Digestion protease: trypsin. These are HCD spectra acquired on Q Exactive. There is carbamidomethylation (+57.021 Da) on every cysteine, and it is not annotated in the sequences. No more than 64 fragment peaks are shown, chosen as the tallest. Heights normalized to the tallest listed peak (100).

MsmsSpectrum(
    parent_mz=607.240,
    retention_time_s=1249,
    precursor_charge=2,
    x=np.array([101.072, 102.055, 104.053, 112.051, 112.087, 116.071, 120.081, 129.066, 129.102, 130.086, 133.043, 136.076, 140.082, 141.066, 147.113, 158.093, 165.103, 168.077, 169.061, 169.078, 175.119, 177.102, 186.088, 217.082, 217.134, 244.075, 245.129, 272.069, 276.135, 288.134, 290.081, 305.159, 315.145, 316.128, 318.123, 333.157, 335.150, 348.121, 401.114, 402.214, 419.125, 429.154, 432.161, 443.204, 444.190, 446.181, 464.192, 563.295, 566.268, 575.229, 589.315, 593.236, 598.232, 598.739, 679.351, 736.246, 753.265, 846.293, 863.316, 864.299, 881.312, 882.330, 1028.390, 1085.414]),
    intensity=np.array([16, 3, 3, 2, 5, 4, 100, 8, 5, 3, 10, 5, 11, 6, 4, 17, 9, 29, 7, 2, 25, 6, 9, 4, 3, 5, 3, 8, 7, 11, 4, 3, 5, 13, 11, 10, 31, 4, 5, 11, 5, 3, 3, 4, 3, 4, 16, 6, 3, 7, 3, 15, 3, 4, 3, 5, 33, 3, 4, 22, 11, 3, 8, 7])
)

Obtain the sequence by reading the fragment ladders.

For the precursor at m/z 607.240 in charge state 2+, the neutral mass is 1212.465 Da.

For the y series, read from the C-terminus and start from water plus a proton (19.018):
y1 175.119: +156.101 = R
y2 335.150: +160.031 = C(+57.02)
y3 464.192: +129.042 = E
y4 593.236: +129.044 = E
y5 753.265: +160.029 = C(+57.02)
y7 1028.390: +275.125 = a mass that would fit F + Q, or K + M(+15.99)
y8 1085.414: +57.024 = G
Gap between the last y ion and the whole peptide (MH+): 128.06 = Q

Stepping through the b ions from the N-terminus, beginning from a proton (1.007):
b2 186.088: +185.081 = a mass that would fit A + N, or G + Q
b3 333.157: +147.069 = F

Between the cleavages of b 333.157 and y 753.265, by the precursor mass: 128.06 = Q

This spectrum was matched to QGFQCEECR, which has a computed mass of 1212.465 Da.

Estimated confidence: 99%
Annotation: 175.119 y(1) +R; 335.150 y(2) +C; 464.192 y(3) +E; 593.236 y(4) +E; 753.265 y(5) +C; 1028.390 y(7) +FQ; 1085.414 y(8) +G; 186.088 b(2) +QG; 333.157 b(3) +F; 318.123 y(2)-17; 446.181 y(3)-18; 575.229 y(4)-18; 736.246 y(5)-17; 863.316 y(6)-18; 864.299 y(6)-17; 432.161 y(6)-18^2+; 168.077 b(2)-18; 169.061 b(2)-17; 315.145 b(3)-18; 316.128 b(3)-17; 443.204 b(4)-18; 444.190 b(4)-17; 101.072 a(1); 158.093 a(2); 305.159 a(3); 598.232 p-18^2+; 272.069 internal CE-18; 276.135 internal FQ; 290.081 internal CE; 401.114 internal CEE-18; 419.125 internal CEE; 102.055 imm E; 112.087 imm R-17; 120.081 imm F; 133.043 imm C(cam); 169.078 b(2)-18 iso1; 598.739 p-18^2+ iso1